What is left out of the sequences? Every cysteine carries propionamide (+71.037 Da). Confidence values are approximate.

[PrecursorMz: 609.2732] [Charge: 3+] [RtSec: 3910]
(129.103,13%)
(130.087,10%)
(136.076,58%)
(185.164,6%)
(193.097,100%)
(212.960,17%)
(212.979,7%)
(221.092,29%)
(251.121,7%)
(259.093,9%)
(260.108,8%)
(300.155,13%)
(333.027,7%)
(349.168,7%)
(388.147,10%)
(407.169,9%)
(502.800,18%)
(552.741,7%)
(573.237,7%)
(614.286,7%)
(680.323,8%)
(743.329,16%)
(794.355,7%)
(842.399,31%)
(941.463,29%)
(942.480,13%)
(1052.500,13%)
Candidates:
1) GYEEFMQVVEQHSDK, high
Molecular formula: C79H116N20O28S; Mass error: -0.6 ppm; Bonds covered: 6 of 14; Taxon: Bos taurus; Measured neutral mass: 1824.798 Da; Order not fixed by the main ion series: G1-Y2, E3-Q7, Q11-H12, S13-K15
Fragment assignments: a2 = 193.097 | Y immonium = 136.076 | y7 = 842.399 | b2 = 221.092 | y8 = 941.463 | y6 = 743.329 | y1-18 = 129.103 | y9-17 = 1052.500 | y1-17 = 130.087 | internal EE = 259.093 | y13-18^2+ = 794.355 | y5 = 614.286 | y3 = 349.168

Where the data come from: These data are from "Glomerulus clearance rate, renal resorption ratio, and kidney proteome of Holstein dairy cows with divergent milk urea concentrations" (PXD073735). The sample originates from Bos taurus. The sample: strain: German Holstein; material: kidney cortex and medulla; medium: total mixed ration, 15% crude protein. Protein cleavage by trypsin. Spectrometer: Q Exactive HF.